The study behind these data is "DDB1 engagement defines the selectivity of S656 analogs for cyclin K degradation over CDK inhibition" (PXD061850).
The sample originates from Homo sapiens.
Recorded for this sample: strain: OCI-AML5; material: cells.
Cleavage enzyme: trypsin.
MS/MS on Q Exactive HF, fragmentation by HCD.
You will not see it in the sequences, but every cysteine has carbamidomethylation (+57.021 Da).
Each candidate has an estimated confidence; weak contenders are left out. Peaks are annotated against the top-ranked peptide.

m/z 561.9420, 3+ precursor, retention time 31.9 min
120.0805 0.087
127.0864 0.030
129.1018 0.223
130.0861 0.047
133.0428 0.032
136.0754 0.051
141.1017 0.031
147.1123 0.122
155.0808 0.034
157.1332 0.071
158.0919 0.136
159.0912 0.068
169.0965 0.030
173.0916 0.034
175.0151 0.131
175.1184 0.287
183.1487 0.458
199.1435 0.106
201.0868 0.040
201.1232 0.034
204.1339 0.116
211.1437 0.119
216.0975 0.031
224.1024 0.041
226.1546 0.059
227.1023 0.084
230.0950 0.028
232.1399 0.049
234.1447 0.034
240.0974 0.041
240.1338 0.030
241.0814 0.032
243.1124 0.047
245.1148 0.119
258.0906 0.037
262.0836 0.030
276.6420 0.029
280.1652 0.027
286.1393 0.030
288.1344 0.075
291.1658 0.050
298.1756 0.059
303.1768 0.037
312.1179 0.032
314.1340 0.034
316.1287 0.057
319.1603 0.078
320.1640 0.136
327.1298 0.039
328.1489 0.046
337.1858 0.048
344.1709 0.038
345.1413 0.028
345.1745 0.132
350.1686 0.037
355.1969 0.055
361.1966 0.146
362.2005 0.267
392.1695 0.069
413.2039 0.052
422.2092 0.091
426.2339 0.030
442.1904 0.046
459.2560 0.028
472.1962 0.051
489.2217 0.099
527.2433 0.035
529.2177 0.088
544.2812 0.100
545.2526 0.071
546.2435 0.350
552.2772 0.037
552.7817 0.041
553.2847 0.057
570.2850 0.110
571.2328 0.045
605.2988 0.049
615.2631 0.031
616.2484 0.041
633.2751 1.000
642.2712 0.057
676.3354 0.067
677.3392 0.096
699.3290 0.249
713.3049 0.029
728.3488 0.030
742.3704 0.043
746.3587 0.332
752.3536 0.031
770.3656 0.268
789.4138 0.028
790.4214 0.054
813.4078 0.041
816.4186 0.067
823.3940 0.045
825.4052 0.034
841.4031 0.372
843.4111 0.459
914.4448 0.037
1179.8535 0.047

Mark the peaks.
633.2751: y6, 843.4111: y8, 183.1487: int. PL-CO, 841.4031: b8, 546.2435: y5, 746.3587: y7, 175.1184: y1, 770.3656: b7, 699.3290: b6, 158.0919: y1-NH3, 211.1437: int. PL, 245.1148: y4^2+, 570.2850: b5, 489.2217: y4, 422.2092: y8^2+, 529.2177: y5-NH3, 227.1023: int. PE, 392.1695: y3, 298.1756: int. PLS, 226.1546: b2, 642.2712: int. PESQEA, 355.1969: b3, 413.2039: y8-H2O^2+, 472.1962: y4-NH3, 232.1399: y2, 337.1858: b3-H2O, 442.1904: int. PESQ, 823.3940: b8-H2O, 571.2328: int. PESQE, 742.3704: a7, 813.4078: a8, 616.2484: y6-NH3, 201.0868: int. EA, 327.1298: int. ESQ-H2O, 258.0906: int. PC, 350.1686: b6^2+, 914.4448: y9, 552.2772: b5-H2O, 314.1340: int. PES, 155.0808: int. GP, 173.0916: int. EA-CO, 201.1232: int. LS, 825.4052: y8-H2O, 133.0428: imm. C(cam), 752.3536: b7-H2O, 615.2631: y6-H2O, 216.0975: int. SQ, 240.1338: int. AAP, 728.3488: y7-H2O, 127.0864: int. GP-CO, 169.0965: b3-H2O^2+, 276.6420: b5-H2O^2+, 345.1413: int. ESQ, 230.0950: int. PC-CO, 280.1652: int. PLS-H2O

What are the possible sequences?
KPESQEAAPLSGPCGR
How sure: very high

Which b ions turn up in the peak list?
b2, b3, b5, b6, b7 and b8.

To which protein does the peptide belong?
Testisin (PRSS21, Q9Y6M0), residues 20 to 35.

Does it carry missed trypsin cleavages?
No, none.

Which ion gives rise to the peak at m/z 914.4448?
The ion at m/z 914.4448 is y9, corresponding to the last 9 residues (APLSGPCGR), charge 1+.